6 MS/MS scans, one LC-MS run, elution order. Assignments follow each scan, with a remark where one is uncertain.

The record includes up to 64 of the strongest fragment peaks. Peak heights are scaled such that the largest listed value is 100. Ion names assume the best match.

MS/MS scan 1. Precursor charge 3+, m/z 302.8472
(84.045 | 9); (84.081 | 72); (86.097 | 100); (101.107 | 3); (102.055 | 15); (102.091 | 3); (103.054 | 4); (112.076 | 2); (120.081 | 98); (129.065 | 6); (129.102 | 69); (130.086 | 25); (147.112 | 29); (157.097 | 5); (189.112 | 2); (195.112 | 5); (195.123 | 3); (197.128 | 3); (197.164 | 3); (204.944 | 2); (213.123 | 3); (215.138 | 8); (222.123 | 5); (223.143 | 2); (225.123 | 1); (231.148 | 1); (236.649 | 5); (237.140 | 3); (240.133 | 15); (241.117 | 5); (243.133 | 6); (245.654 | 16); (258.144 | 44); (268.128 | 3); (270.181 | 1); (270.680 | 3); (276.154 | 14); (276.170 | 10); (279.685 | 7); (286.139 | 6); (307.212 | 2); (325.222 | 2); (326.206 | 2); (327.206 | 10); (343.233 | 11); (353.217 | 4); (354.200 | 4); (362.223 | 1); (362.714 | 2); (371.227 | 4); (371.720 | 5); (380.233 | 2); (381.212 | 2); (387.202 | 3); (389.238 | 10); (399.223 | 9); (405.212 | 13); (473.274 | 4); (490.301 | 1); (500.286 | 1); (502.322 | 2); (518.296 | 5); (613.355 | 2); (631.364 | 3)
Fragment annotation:
- 84.045: immonium E-H2O
- 84.081: immonium K-NH3
- 86.097: immonium L/I
- 101.107: immonium K
- 102.055: immonium E
- 129.102: y1-H2O+
- 130.086: y1-NH3+
- 147.112: y1+
- 195.123: y3++
- 258.144: y2-H2O+
- 276.154: y2+
- 371.227: y3-H2O+
- 387.202: b3-H2O+
- 389.238: y3+
- 405.212: b3+
- 490.301: a4+
- 500.286: b4-H2O+
- 502.322: y4+
- 518.296: b4+
- 613.355: y5-NH3+
Candidate peptides:
  LYQLLEK (0.60)
  KFELELK (0.05)

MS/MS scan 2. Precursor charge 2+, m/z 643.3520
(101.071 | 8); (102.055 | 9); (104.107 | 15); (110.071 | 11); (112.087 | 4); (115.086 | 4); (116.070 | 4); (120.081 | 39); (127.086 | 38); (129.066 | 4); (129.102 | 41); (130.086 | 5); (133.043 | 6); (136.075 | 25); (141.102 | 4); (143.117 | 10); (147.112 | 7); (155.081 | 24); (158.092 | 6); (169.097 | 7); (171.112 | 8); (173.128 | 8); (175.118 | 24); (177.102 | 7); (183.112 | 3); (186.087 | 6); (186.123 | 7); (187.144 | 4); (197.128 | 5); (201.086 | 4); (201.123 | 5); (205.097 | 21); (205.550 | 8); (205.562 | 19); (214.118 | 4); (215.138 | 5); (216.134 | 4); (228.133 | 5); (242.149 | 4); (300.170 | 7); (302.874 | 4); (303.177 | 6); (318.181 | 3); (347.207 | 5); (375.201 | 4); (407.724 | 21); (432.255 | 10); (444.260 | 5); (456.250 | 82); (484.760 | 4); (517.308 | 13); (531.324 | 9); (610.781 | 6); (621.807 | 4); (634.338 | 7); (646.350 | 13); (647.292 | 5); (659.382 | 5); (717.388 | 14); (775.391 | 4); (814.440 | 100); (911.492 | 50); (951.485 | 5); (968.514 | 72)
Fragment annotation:
- 101.071: immonium Q
- 102.055: immonium E
- 112.087: immonium R-NH3
- 120.081: immonium F
- 127.086: GP-CO internal
- 141.102: PA-CO internal
- 143.117: GI-CO internal
- 155.081: GP internal
- 158.092: y1-NH3+
- 169.097: PA internal
- 171.112: GI internal
- 175.118: y1+
- 177.102: a2+
- 187.144: TI-CO internal
- 197.128: TI-H2O internal
- 201.086: AE internal
- 205.097: b2+
- 215.138: TI internal
- 228.133: GIG internal
- 242.149: IQ internal
- 300.170: b3-H2O+
- 303.177: y2+
- 318.181: b3+
- 347.207: a4+
- 375.201: b4+
- 407.724: y7++
- 456.250: y8++
- 484.760: y9++
- 517.308: y4+
- 634.338: precursor-H2O++
- 646.350: y5+
- 717.388: y6+
- 814.440: y7+
- 911.492: y8+
- 951.485: y9-NH3+
- 968.514: y9+
Candidate peptides:
  FGIGPPAETIQR (0.90)

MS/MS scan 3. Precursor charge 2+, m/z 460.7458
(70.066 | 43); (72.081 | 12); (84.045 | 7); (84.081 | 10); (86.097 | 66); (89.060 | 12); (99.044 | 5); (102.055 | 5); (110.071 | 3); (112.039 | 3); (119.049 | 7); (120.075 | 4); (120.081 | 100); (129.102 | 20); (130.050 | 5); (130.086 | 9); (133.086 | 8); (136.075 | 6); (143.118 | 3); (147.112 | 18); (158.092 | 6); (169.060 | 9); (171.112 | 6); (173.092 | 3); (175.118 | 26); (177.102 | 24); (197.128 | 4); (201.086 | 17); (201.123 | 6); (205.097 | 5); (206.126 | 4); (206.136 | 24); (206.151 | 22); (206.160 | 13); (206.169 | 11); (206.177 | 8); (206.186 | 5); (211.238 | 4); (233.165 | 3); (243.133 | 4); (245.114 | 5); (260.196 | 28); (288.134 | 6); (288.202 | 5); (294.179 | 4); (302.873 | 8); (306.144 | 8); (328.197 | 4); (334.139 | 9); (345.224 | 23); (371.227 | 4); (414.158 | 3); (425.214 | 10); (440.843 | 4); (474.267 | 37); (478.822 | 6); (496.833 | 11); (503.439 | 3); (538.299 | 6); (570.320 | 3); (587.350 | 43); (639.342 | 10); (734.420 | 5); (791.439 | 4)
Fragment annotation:
- 70.066: immonium P
- 84.045: immonium E-H2O
- 86.097: immonium L/I
- 102.055: a1+
- 120.081: immonium F
- 158.092: y1-NH3+
- 169.060: b2-H2O+
- 175.118: y1+
- 177.102: GF-CO internal
- 205.097: GF internal
- 294.179: y5++
- 306.144: a3+
- 334.139: b3+
- 474.267: y4+
- 570.320: y5-NH3+
- 587.350: y5+
- 734.420: y6+
- 791.439: y7+
Candidate peptides:
  EGFLPTTR (0.85)

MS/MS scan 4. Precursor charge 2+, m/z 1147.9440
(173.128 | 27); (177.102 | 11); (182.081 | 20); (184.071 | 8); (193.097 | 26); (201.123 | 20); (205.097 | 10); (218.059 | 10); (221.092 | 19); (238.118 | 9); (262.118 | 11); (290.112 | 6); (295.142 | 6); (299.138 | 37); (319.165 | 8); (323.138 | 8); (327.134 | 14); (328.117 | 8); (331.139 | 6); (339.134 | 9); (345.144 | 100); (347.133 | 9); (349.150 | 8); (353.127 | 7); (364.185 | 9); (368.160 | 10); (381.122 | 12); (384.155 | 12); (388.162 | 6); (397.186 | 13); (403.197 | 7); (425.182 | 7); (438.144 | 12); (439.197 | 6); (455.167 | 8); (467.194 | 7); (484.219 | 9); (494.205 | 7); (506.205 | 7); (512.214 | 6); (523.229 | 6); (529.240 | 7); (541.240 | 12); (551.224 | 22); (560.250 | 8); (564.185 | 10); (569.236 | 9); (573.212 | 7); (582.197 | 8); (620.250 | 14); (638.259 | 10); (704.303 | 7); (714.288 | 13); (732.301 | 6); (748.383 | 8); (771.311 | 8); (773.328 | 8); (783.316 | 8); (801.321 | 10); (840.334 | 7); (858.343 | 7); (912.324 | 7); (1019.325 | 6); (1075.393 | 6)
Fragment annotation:
- 173.128: a2+
- 182.081: y1+
- 201.123: b2+
- 262.118: GFG internal
- 327.134: y2-H2O+
- 345.144: y2+
- 349.150: GSGF internal
- 364.185: b3+
- 368.160: FGY internal
- 381.122: YGC(cam) internal
- 384.155: GYY internal
- 403.197: b4-H2O+
- 425.182: GFGY internal
- 438.144: YGC(cam)G internal
- 494.205: LYGC(cam) internal
- 620.250: b6-H2O+
- 638.259: b6+
- 773.328: a7+
- 783.316: b7-H2O+
- 801.321: b7+
- 840.334: b8-H2O+
- 858.343: b8+
- 1075.393: b10+
Candidate peptides:
  SLYGC(cam)GYGC(cam)GSGYGSGFGYYY (0.90)

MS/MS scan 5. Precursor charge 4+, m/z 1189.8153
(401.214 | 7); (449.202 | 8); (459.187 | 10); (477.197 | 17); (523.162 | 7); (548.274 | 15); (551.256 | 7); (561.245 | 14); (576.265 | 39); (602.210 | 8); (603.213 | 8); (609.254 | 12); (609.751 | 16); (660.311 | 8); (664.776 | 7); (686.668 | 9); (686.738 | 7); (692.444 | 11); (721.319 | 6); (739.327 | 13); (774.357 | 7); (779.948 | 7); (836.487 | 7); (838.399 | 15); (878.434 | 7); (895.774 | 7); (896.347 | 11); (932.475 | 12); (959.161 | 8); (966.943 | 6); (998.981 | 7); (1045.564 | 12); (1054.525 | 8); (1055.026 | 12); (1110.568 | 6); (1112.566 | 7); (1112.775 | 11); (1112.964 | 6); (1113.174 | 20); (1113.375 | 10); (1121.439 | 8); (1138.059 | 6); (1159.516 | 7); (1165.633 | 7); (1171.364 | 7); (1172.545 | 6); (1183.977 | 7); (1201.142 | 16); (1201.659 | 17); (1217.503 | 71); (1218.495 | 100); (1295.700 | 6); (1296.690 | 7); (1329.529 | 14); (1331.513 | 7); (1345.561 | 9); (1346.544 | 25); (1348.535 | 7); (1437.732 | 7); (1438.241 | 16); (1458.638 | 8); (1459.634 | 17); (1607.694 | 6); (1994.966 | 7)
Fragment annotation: no ion series assigned
Candidate peptides: no confident match

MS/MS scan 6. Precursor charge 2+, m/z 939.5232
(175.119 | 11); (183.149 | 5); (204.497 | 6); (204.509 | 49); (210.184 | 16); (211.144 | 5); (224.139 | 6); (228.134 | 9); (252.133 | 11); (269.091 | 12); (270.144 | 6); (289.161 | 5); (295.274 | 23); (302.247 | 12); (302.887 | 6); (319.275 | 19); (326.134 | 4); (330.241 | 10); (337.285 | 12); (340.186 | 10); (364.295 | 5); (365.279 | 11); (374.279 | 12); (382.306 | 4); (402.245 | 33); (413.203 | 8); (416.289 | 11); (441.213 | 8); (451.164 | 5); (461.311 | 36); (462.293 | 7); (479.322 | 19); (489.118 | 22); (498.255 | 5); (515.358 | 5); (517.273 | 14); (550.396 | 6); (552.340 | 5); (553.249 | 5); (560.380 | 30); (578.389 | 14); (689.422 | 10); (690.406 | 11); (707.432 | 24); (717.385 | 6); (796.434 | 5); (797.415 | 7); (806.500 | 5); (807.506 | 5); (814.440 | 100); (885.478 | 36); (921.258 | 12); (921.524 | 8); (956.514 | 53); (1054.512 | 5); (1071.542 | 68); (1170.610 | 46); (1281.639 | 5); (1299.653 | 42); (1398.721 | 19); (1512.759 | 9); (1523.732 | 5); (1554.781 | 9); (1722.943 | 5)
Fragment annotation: no ion series assigned
Candidate peptides: none found

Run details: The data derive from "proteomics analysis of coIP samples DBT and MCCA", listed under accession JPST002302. Species of origin: Mus musculus. Experimental condition: treatment: anti-MCCA antibody pull-down. Protein digestion was performed with trypsin. Spectra from Q Exactive, fragmentation method HCD.